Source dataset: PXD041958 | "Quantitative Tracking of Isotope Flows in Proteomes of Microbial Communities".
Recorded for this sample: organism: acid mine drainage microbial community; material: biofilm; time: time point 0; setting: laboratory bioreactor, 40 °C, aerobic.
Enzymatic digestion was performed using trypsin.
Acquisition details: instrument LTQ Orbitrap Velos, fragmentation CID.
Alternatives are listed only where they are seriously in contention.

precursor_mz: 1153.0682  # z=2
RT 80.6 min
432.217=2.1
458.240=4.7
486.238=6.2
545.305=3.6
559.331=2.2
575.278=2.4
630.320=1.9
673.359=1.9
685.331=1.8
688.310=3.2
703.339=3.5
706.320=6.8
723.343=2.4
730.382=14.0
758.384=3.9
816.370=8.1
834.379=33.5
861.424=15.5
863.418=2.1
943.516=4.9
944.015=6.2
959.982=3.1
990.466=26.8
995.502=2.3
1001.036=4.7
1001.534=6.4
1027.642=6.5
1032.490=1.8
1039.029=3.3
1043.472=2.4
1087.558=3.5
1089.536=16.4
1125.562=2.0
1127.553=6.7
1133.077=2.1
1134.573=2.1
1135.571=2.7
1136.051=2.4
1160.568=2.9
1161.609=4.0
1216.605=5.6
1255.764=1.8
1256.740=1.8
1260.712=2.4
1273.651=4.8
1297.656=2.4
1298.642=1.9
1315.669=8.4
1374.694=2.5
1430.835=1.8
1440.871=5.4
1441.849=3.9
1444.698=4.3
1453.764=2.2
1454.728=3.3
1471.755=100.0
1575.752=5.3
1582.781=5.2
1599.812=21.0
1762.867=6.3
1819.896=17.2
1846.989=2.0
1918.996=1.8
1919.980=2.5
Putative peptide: MPSAVGYQPTLAVEMGQLQER (prob. 0.99)
PTMs: none | Chemical formula: C99H161N27O32S2 | Theoretical neutral mass: 2304.1242 Da | Mass error: -1.0 ppm | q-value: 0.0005 | Residues the ladder does not order: Q19-R21
Fragment matches: 432.217 y3, 458.240 a5, 486.238 b5, 545.305 y4, 575.278 int PSAVGY, 673.359 y5, 688.310 b7-18, 706.320 b7, 730.382 y6, 816.370 b8-18, 834.379 b8, 861.424 y7, 959.982 y17(2+), 990.466 y8, 995.502 y18(2+), 1032.490 b10, 1039.029 y19(2+), 1087.558 y20(2+), 1089.536 y9, 1127.553 b11-18, 1160.568 y10, 1216.605 b12, 1273.651 y11, 1297.656 b13-18, 1298.642 b13-17, 1315.669 b13, 1374.694 y12, 1444.698 b14, 1453.764 y13-18, 1454.728 y13-17, 1471.755 y13, 1575.752 b15, 1582.781 y14-17, 1599.812 y14, 1762.867 y15, 1819.896 y16, 1918.996 y17